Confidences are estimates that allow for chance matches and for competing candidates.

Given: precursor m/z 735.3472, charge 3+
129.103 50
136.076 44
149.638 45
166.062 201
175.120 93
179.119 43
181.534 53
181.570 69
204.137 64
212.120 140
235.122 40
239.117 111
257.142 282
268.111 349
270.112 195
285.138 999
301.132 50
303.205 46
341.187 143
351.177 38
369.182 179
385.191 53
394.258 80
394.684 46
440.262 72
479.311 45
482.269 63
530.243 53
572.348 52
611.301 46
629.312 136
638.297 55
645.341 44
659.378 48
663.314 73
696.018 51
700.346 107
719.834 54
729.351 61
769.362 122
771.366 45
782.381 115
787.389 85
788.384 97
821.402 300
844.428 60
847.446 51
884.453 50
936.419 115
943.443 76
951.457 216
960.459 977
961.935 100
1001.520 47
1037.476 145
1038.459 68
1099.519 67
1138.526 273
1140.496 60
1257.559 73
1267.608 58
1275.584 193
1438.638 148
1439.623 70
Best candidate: FHPGDVIYHTTDGTGGCISAR, strong, 90%
Modified residues: none
Molecular formula: C95H142N28O31S
Theoretical neutral mass: 2203.0117 Da
Precursor error: +3.7 ppm
Cleavages seen: 9 of 20
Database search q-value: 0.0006
Protein match: Mucin-5AC (MUC5AC, P98088)
Explained peaks: {"175.120": "y1", "821.402": "y9", "936.419": "y10", "1037.476": "y11", "1138.526": "y12", "1275.584": "y13", "638.297": "y13++", "1438.638": "y14", "719.834": "y14++", "960.459": "y19++", "285.138": "b2", "771.366": "b14++", "951.457": "y19-H2O++", "257.142": "a2", "729.351": "precursor-H2O+++", "235.122": "internal-HP", "239.117": "internal-HT", "270.112": "internal-PGD", "301.132": "internal-YH", "369.182": "internal-PGDV", "136.076": "imm(Y)"}

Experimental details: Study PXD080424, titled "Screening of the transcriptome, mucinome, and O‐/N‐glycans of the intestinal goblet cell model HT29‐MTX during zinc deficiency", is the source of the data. Species of origin: Homo sapiens. Lysate or supernatant filtered and concentrated; mucins enriched with StcE(E447D) beads, eluted in SDC, reduced and alkylated, digested with mucinase SmE then trypsin, desalted on Strata-X SPE; label-free LC-MS/MS on an Orbitrap Eclipse. Protease used: trypsin. Run on Orbitrap Eclipse, fragmented with HCD.